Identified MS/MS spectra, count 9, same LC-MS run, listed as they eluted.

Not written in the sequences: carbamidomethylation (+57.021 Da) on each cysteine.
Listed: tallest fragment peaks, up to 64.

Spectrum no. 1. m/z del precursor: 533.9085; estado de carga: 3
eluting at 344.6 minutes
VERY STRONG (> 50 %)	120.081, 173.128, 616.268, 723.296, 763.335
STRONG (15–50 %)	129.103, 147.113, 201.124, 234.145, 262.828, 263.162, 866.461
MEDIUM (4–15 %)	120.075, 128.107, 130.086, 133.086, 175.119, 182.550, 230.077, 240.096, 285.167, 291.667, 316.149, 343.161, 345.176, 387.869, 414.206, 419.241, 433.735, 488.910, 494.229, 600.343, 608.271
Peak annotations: y1 147.113, y2 234.145, y4 494.229, y5 608.271, y6 723.296, b2 285.167, b3 414.206, b5 616.268, b6 763.335, y1-H2O 129.103, y1-NH3 130.086, y3-H2O 345.176, int. DN 230.077, int. IDN 343.161, immonium F 120.081
Sequence: RQESDFIDNMESK via the M+1 peak
Est. probability: 99%
Modifications: none
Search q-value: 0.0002
Measured neutral mass: 1598.704 Da (M+1 peak)

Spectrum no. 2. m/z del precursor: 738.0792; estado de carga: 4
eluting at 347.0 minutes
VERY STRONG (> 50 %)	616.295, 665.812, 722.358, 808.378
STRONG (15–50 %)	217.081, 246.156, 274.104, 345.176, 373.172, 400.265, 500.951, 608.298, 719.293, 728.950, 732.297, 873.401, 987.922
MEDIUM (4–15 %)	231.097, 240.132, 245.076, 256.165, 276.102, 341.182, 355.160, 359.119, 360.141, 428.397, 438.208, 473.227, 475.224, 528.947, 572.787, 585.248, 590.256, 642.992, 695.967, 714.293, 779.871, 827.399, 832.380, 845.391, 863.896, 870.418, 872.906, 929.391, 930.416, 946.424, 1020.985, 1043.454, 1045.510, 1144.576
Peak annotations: y3 400.265, y10 1144.576, y10++ 572.787, y11++ 608.298, y12++ 665.812, y13++ 722.358, y14++ 779.871, y15++ 808.378, y16++ 872.906, y17++ 930.416, y18++ 987.922, b2 217.081, b3 274.104, b4 373.172, b7 732.297, b8 845.391, y16-H2O++ 863.896, y19-NH3++ 1043.454, b4-H2O 355.160, b6-H2O 585.248, b7-H2O 714.293, a4 345.176, int. TE 231.097, int. DE 245.076, int. DKP 341.182, int. QDD 359.119, int. TEE 360.141, int. TEEL 473.227, y16++ isotope 873.401
Sequence: SEGVTEELQDDEGDIDAGDEAKEDKPR via the M+2 peak
Est. probability: 98%
Modifications: none
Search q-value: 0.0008
Protein match: Protein disulfide-isomerase (TRIADDRAFT_52862, B3RMN2)
Measured neutral mass: 2948.288 Da (M+2 peak)

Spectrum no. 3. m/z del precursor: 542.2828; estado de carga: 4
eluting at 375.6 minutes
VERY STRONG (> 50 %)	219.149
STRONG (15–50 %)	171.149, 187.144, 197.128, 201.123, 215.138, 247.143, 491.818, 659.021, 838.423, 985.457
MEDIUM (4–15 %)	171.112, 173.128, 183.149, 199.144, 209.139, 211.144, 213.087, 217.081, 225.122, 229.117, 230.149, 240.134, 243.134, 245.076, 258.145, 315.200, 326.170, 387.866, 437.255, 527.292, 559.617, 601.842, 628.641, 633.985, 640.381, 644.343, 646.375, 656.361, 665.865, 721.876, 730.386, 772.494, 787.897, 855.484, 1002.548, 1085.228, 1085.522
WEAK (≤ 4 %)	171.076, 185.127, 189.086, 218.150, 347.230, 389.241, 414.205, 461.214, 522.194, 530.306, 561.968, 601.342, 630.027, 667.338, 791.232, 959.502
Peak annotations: y3 389.241, y5 646.375, y7++ 437.255, y8 1002.548, y10++ 601.342, y11++ 665.865, y12++ 730.386, y13++ 787.897, y14++ 838.423, b2 247.143, y2-H2O 258.145, y7-H2O 855.484, y12-NH3++ 721.876, a2 219.149, y10++ isotope 601.842
Sequence: FVELTDEEAKEVQEKIEK via the M+2 peak
Est. probability: 99%
Modifications: none
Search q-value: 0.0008
Protein match: Nuclear migration protein nudC (TRIADDRAFT_37765, B3RWQ1)
Measured neutral mass: 2165.102 Da (M+2 peak)

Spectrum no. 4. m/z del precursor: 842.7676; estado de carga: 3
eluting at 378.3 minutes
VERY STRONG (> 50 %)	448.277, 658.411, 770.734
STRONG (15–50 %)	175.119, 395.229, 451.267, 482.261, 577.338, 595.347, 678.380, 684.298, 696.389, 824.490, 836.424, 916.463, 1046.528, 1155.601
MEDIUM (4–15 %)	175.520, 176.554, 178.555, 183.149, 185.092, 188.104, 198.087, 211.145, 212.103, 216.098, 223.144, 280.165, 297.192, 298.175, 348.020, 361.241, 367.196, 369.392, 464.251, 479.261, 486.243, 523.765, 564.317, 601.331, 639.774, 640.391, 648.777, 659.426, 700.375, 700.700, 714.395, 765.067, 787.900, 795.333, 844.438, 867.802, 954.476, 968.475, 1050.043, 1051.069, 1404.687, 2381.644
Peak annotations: y1 175.119, y12 1404.687, y14++ 787.900, y15++ 844.438, y17++ 916.463, y20++ 1050.043, y23++ 1155.601, y23+++ 770.734, b2 216.098, y8-H2O++ 486.243, b2-H2O 198.087, a2 188.104, prec-H2O+++ 836.424, int. PGG 212.103, int. PGGPGL 479.261
Sequence: QSPGGPGLGSLGISVTQEEKEAIDR via the M+1 peak
Est. probability: 90%
Modifications: none
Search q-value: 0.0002
Protein match: UV excision repair protein RAD23 (TRIADDRAFT_58050, B3S2J7)
Measured neutral mass: 2525.281 Da (M+1 peak)

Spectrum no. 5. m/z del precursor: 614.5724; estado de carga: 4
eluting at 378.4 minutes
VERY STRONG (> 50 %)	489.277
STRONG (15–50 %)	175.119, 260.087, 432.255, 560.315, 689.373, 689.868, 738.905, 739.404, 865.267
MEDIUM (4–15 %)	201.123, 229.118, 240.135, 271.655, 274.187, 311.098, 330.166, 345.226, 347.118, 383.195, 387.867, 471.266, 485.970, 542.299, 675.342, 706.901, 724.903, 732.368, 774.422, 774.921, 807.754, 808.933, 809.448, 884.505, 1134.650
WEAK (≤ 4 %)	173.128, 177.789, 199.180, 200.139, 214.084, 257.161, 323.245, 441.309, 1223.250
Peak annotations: y1 175.119, y2 274.187, y3 345.226, y4 432.255, y5 489.277, y6 560.315, y7 675.342, y8 732.368, b2 229.118, b3 330.166, b8 884.505, b10 1134.650, b13++ 689.373, b14++ 738.905, b15++ 774.422, y2-NH3 257.161, y5-H2O 471.266, y6-H2O 542.299, y6-H2O++ 271.655, b4-H2O 383.195, b16-H2O++ 808.933, a2 201.123, int. AK 200.139, int. SGD 260.087, int. SSGD 347.118, b14++ isotope 739.404, b15++ isotope 774.921
Sequence: LDTAKLLELHGEGVASSGDAGSAVR via the M+2 peak
Est. probability: 99%
Modifications: none
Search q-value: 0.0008
Protein match: Small ribosomal subunit protein eS1 (TRIADDRAFT_36460, B3S6Y0)
Measured neutral mass: 2454.260 Da (M+2 peak)

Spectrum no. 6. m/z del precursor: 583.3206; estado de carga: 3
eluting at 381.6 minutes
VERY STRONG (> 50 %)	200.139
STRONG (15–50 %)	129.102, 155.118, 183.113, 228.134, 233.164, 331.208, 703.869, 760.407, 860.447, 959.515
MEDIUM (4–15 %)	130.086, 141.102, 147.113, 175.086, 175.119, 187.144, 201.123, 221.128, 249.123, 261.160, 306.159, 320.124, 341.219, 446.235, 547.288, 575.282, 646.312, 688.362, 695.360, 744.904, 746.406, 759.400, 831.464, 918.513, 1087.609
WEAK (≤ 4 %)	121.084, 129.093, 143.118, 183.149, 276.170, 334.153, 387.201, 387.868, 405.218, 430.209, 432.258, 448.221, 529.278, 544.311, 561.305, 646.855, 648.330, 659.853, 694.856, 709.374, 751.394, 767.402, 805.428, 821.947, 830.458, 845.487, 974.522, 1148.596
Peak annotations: y1 175.119, y3 331.208, y4 446.235, y5 575.282, y6 646.312, y7 759.400, y8 860.447, y9 959.515, y10 1087.609, y10++ 544.311, y13++ 703.869, y14++ 760.407, b2 228.134, b3 341.219, y13-H2O++ 694.856, y13-NH3++ 695.360, a2 200.139, int. VT-H2O 183.113, int. VT 201.123, int. FK 276.170, int. N[Deamidated]GF 320.124, int. GFKV 432.258, int. N[Deamidated]GFK 448.221
Sequence: NIIN[Deamidated]GFKVTLAEDGVR via the M+1 peak
Est. probability: 90%
Modifications: deamidation on N4
Protein match: Phosphate carrier protein, mitochondrial (TRIADDRAFT_63189, B3RI93)
Measured neutral mass: 1746.940 Da (M+1 peak)

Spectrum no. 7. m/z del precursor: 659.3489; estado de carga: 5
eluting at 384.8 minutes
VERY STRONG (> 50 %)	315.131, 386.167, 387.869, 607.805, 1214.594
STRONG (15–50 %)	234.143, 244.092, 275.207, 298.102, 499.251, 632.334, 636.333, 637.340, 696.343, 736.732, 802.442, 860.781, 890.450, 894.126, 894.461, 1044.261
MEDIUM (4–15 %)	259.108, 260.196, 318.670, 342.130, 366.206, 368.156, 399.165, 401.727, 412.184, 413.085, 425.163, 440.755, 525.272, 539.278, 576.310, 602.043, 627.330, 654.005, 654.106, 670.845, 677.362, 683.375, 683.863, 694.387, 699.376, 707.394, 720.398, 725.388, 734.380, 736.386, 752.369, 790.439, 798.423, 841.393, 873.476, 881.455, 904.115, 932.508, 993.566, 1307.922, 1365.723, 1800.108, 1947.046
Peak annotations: y2 275.207, y5 632.334, y6++ 366.206, y7 802.442, y7++ 401.727, y8 873.476, y11 1214.594, y11++ 607.805, y16++ 890.450, y19+++ 707.394, y20+++ 736.386, y22+++ 798.423, y25+++ 894.126, b3 315.131, b4 386.167, b5 499.251, y16-H2O++ 881.455, b3-NH3 298.102, b4-H2O 368.156, b7-NH3 696.343, b19-H2O 1947.046, int. DQ 244.092, int. PDE 342.130, y25+++ isotope 894.461
Sequence: ADQAILTGESVSVLKHTDVIPDEAAVNQDKK via the M+1 peak
Est. probability: 90%
Modifications: none
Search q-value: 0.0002
Protein match: Calcium-transporting ATPase (TRIADDRAFT_28963, B3S4L8)
Measured neutral mass: 3291.708 Da (M+1 peak)

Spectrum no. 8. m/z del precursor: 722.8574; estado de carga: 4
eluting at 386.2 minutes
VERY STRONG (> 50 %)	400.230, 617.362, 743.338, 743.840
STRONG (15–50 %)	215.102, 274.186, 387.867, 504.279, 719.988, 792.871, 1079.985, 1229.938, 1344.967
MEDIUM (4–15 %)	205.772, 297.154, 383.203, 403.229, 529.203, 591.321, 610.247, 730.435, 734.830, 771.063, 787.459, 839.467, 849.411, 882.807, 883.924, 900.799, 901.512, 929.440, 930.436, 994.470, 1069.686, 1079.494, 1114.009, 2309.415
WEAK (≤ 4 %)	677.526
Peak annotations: y2 274.186, y3 403.229, y4 504.279, y5 617.362, y6 730.435, y7 787.459, y8 901.512, b14++ 743.338, b15++ 792.871, b16++ 849.411, b17++ 929.440, b20++ 1079.494, b20+++ 719.988, b4-H2O 297.154, b14-NH3++ 734.830, int. DV 215.102, b14++ isotope 743.840
Sequence: GGTVVNHDRSFEADVLCENGIITEVR via the M+1 peak
Est. probability: 90%
Modifications: only the fixed ones
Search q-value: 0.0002
Protein match: dihydropyrimidinase (TRIADDRAFT_63495, B3RL36)
Measured neutral mass: 2887.400 Da (M+1 peak)

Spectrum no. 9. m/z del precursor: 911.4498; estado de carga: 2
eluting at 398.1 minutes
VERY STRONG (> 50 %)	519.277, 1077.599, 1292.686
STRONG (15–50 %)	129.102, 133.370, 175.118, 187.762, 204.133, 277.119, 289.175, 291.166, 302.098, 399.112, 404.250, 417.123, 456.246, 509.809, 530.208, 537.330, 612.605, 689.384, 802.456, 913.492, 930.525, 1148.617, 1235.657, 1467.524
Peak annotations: y2 204.133, y3 291.166, y4 404.250, y5 519.277, y7 689.384, y8 802.456, y9 930.525, y10 1077.599, y11 1148.617, y12 1235.657, y13 1292.686, b3 302.098, b4 417.123, b5 530.208, y1-H2O 129.102, y9-NH3 913.492, b4-H2O 399.112
Sequence: N[Deamidated]GEDLGSAFQLAVDLSGK
Est. probability: 98%
Modifications: deamidation on N1
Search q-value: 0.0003
Protein match: B30.2/SPRY domain-containing protein (TRIADDRAFT_61890, B3SC93)
Measured neutral mass: 1820.885 Da

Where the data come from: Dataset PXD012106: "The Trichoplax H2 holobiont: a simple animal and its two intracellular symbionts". Sample from Trichoplax sp. H2. Conditions of this sample: material: whole animals. Proteolytic enzyme: trypsin. Spectra were acquired by HCD fragmentation; the instrument was Q Exactive.